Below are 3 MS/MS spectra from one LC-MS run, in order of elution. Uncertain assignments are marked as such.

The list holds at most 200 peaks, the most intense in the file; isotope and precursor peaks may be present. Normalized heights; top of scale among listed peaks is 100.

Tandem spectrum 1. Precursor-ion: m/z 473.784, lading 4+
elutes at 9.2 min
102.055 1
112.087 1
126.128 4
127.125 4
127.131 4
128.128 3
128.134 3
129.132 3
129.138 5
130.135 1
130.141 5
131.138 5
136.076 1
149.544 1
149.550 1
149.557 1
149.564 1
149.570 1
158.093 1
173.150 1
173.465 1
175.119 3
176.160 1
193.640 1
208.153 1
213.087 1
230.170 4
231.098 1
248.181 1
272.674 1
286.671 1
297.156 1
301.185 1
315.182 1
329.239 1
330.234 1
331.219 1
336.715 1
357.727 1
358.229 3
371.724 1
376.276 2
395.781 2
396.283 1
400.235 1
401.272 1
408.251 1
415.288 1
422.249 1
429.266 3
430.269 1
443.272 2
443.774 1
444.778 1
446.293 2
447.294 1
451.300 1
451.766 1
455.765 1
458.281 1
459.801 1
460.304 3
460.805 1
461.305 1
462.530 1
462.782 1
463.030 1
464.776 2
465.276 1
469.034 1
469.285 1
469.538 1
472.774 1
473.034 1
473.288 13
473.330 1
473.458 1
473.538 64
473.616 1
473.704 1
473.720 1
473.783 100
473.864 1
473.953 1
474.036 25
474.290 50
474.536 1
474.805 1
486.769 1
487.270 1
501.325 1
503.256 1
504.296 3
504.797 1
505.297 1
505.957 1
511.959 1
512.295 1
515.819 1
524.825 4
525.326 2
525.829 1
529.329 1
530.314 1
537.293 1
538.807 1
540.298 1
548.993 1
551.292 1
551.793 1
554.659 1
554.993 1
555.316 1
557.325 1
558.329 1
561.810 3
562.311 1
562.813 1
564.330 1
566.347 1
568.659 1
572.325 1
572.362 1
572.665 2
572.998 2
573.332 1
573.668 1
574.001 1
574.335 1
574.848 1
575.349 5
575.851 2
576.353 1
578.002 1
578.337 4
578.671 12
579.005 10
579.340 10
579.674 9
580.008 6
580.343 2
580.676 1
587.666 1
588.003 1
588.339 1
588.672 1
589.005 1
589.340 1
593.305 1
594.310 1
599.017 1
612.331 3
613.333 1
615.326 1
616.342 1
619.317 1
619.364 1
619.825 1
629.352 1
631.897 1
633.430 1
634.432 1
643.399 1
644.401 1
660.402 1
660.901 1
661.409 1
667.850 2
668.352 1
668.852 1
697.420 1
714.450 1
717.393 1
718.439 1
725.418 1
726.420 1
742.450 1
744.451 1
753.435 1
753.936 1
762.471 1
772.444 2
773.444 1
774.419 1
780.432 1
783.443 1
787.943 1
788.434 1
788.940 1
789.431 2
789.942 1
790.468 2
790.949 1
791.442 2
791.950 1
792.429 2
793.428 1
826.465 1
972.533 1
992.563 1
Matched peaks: 473.54 p⁴⁺, 129.14 reporter, 130.14 reporter, 575.35 y6²⁺, 131.14 reporter, 230.17 whole tag, 127.13 reporter, 126.13 reporter, 524.83 y5²⁺, 127.13 reporter, 128.13 reporter, 460.30 y4²⁺, 128.13 reporter, 129.13 reporter, 612.33 b4-NH3, 575.85 y6²⁺ isotope, 395.78 y3²⁺, 376.28 y1, 525.33 y5²⁺ isotope, 469.03 p-H2O⁴⁺, 551.29 b8²⁺, 460.81 y4²⁺ isotope, 469.29 p-NH3⁴⁺, 725.42 b5-NH3, 486.77 b7²⁺, 286.67 b3²⁺, 660.40 y8²⁺, 315.18 b4²⁺, 576.35 y6²⁺ 2nd isotope, 613.33 b4-NH3 isotope, 396.28 y3²⁺ isotope, 515.82 y5-H2O²⁺, 660.90 y8²⁺ isotope, 753.44 y10²⁺, 422.25 b6²⁺, 551.79 b8²⁺ isotope, 525.83 y5²⁺ 2nd isotope, 371.72 b5²⁺, 469.54 p-NH3⁴⁺ isotope, 631.90 y7²⁺, 193.64 b1²⁺, 629.35 b4, 102.06 Imm-E, 726.42 b5-NH3 isotope, 130.14 reporter, 487.27 b7²⁺ isotope, 742.45 b5, 461.31 y4²⁺ 2nd isotope, 505.96 b10³⁺, 714.45 a5, 566.35 y6-H2O²⁺, 972.53 b7, 451.30 y4-H2O²⁺, 112.09 Imm-R-NH3, 661.41 y8²⁺ 2nd isotope, 753.94 y10²⁺ isotope, 826.47 b6-NH3
Shortlist:
1. [TMT6plex]-RGEGLTEEGK[TMT6plex]K[TMT6plex] with an M+1 precursor | 0.99
Modifications: a TMT 6/10/11-plex tag on the N-terminus, a TMT 6/10/11-plex tag on K10 and a TMT 6/10/11-plex tag on K11
Intensity explained: 30%
Taxon: Chaetomium thermophilum
Measured neutral mass: 1891.107 Da (M+1 peak)

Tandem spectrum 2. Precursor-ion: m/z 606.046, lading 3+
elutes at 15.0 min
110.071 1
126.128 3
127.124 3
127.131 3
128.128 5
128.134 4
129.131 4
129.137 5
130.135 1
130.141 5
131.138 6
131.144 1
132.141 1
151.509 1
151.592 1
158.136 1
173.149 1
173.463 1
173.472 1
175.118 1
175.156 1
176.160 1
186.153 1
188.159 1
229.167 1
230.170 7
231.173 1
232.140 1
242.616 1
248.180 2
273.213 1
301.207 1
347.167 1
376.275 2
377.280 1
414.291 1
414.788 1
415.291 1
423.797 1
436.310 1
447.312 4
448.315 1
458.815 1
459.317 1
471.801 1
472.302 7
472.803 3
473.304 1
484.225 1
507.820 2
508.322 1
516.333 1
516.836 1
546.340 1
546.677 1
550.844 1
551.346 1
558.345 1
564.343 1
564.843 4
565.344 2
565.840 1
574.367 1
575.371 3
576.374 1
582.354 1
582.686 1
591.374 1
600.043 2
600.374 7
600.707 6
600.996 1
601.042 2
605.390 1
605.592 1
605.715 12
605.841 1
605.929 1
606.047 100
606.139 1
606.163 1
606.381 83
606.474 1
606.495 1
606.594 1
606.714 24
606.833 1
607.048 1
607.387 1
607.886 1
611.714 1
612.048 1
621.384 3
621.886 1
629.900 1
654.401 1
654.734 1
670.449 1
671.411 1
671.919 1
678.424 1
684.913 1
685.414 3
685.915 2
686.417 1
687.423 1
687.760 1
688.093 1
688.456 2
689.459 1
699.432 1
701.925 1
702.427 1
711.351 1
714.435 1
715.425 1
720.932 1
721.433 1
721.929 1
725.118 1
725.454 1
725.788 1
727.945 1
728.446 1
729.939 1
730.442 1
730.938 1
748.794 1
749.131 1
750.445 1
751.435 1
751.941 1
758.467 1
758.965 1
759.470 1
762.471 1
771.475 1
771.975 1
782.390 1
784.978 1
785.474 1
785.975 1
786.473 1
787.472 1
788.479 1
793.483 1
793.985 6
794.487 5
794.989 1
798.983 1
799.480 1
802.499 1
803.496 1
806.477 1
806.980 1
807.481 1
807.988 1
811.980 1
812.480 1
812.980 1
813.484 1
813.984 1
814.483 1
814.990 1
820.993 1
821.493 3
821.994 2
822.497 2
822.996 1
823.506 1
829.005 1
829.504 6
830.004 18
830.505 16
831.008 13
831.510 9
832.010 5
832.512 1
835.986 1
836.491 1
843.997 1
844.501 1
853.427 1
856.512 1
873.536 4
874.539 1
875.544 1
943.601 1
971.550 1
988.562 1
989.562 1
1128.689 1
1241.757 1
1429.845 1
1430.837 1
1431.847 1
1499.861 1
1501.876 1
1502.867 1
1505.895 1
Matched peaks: 606.05 p³⁺, 606.38 p³⁺ isotope, 472.30 b4²⁺, 600.37 p-NH3³⁺, 230.17 whole tag, 600.71 p-NH3³⁺ isotope, 131.14 reporter, 130.14 reporter, 129.14 reporter, 128.13 reporter, 129.13 reporter, 128.13 reporter, 873.54 y6, 564.84 b6²⁺, 447.31 y2, 575.37 y3, 685.41 b8²⁺, 621.38 b7²⁺, 127.13 reporter, 472.80 b4²⁺ isotope, 127.12 reporter, 126.13 reporter, 376.28 y1, 685.92 b8²⁺ isotope, 565.34 b6²⁺ isotope, 688.46 y4, 600.04 p-H2O³⁺, 507.82 b5²⁺, 601.04 p-NH3³⁺ 2nd isotope, 802.50 y5, 758.47 y9²⁺, 621.89 b7²⁺ isotope, 720.93 b9²⁺, 874.54 y6 isotope, 301.21 b1, 785.47 y5-NH3, 721.43 b9²⁺ isotope, 758.97 y9²⁺ isotope, 701.93 y8²⁺, 786.47 y5-NH3 isotope, 414.29 b2, 508.32 b5²⁺ isotope, 689.46 y4 isotope, 576.37 y3 isotope, 558.35 y3-NH3, 448.32 y2 isotope, 702.43 y8²⁺ isotope, 943.60 b4, 231.17 whole tag isotope, 130.14 reporter, 273.21 a1, 787.47 y5-NH3 2nd isotope, 686.42 b8²⁺ 2nd isotope, 803.50 y5 isotope, 565.84 b6²⁺ 2nd isotope, 377.28 y1 isotope, 714.44 internal LK[TMT6plex]D[Carbamidomethyl]A, 1241.76 b7, 473.30 b4²⁺ 2nd isotope, 856.51 y6-NH3, 670.45 y4-H2O, 415.29 b2 isotope, 875.54 y6 2nd isotope, 721.93 b9²⁺ 2nd isotope, 759.47 y9²⁺ 2nd isotope, 788.48 y5-NH3 3rd isotope, 132.14 reporter isotope, 131.14 reporter
Shortlist:
1. [TMT6plex]-ALK[TMT6plex]D[Carbamidomethyl]ANLQAK[TMT6plex] | 0.90
Modifications: a TMT 6/10/11-plex tag on the N-terminus, a TMT 6/10/11-plex tag on K3, carbamidomethylation on D4 and a TMT 6/10/11-plex tag on K10
Intensity explained: 64%
Taxon: Chaetomium thermophilum
Measured neutral mass: 1815.116 Da

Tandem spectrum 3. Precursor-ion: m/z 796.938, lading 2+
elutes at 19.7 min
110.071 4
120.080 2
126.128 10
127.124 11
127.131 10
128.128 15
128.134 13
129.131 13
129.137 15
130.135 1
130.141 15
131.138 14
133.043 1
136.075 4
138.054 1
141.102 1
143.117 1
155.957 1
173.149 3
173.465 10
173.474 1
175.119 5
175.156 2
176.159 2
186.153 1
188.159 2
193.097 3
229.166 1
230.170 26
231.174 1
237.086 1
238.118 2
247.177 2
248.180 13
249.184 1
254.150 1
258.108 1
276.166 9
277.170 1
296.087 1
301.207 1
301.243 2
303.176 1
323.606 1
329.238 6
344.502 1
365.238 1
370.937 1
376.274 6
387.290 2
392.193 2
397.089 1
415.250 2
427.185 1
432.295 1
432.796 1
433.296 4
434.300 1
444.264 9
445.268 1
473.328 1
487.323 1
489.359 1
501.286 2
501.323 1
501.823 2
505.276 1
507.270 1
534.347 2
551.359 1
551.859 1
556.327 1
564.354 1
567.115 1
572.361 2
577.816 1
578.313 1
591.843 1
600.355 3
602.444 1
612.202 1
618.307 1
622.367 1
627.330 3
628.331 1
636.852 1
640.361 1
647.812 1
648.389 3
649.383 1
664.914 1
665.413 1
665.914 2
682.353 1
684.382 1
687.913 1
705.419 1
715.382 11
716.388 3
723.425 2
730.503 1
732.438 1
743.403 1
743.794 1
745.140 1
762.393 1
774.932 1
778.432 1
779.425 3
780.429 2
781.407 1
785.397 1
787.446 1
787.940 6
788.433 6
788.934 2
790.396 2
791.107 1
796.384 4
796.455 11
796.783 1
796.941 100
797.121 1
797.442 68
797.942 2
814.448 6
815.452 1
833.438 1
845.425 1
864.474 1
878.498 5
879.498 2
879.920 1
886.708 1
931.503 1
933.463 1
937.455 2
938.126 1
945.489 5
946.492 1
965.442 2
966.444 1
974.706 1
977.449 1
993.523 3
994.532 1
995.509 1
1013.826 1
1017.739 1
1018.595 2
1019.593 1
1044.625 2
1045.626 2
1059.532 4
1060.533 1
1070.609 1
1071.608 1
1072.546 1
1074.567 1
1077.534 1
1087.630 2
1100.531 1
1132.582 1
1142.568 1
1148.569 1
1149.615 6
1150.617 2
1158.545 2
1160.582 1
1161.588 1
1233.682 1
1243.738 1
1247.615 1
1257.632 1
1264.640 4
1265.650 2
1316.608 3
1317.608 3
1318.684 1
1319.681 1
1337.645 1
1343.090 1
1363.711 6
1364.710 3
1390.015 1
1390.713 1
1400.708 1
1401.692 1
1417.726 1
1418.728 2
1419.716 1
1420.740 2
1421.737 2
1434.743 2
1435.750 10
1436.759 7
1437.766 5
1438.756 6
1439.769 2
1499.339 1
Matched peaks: none
Shortlist: no peptide assigned
Measured neutral mass: 1591.861 Da

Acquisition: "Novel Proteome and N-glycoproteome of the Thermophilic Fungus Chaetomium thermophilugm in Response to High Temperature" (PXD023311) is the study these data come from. The sample material stems from Thermochaetoides thermophila. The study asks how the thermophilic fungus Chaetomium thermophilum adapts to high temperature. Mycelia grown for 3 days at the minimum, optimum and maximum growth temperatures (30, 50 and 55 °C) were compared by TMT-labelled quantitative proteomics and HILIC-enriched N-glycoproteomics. Sample details: strain: CGMCC 3.17990; material: mycelium; medium: CCM medium; time: 3 days growth; temperature: 30, 50 and 55 °C mixed in one TMT set; fraction: 15. Proteolytic enzyme: trypsin. Fragmentation by HCD; spectra measured on Q Exactive Plus.